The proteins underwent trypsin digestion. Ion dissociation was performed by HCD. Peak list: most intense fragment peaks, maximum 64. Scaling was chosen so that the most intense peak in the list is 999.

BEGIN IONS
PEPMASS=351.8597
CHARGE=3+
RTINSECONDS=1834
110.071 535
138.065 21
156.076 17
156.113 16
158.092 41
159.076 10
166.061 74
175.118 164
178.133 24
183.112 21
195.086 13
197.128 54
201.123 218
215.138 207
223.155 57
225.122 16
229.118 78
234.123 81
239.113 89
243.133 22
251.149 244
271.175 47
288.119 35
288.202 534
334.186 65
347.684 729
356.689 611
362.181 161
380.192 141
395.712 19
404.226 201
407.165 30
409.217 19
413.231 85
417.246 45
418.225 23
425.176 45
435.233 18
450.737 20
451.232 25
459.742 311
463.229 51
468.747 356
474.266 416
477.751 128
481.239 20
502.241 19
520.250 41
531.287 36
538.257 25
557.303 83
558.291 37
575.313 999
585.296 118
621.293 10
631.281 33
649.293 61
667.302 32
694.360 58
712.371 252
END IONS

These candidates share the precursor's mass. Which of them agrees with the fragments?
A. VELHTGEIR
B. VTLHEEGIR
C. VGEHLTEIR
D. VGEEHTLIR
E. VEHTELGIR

Result: A, VELHTGEIR.

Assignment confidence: 99%
Assignments:
m/z 110.071: immonium H
m/z 158.092: y1-NH3
m/z 159.076: int. TG
m/z 175.118: y1
m/z 201.123: a2
m/z 215.138: int. EL-CO
m/z 223.155: int. LH-CO
m/z 225.122: int. EL-H2O
m/z 229.118: b2
m/z 239.113: int. HT
m/z 243.133: int. EL
m/z 251.149: int. LH
m/z 271.175: y2-NH3
m/z 288.119: int. TGE
m/z 288.202: y2
m/z 347.684: y6-H2O++
m/z 356.689: y6++
m/z 362.181: int. ELH-H2O
m/z 380.192: int. ELH
m/z 404.226: y7-H2O++
m/z 409.217: int. LHTG
m/z 413.231: y7++
m/z 417.246: y3
m/z 425.176: int. HTGE
m/z 468.747: y8-H2O++
m/z 474.266: y4
m/z 477.751: y8++
m/z 481.239: int. ELHT
m/z 557.303: y5-H2O
m/z 558.291: y5-NH3
m/z 575.313: y5
m/z 694.360: y6-H2O
m/z 712.371: y6